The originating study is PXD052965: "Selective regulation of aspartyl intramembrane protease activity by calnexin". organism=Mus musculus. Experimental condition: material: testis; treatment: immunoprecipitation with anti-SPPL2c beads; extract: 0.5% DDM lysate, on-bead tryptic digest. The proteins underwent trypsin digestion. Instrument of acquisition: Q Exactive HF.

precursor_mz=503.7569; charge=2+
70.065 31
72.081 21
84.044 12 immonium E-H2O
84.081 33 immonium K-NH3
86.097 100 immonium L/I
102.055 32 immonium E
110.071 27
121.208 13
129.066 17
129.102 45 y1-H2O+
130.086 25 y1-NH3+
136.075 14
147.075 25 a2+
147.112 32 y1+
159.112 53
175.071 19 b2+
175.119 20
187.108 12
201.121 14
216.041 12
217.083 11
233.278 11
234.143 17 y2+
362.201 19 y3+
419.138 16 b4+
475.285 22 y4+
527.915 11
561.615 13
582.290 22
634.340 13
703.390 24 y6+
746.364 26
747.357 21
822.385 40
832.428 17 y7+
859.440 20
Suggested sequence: SSEDIIQSK
Confidence: secure, 99%
Modified residues: none; Elemental formula: C41H71N11O18; Calculated monoisotopic mass: 1005.4979 Da; Mass error: +1.4 ppm; Bonds covered: 7 of 8; Protein match: Thioredoxin domain-containing protein 2 (Txndc2, Q6P902); Taxon: Mus musculus; Observed mass: 1005.499 Da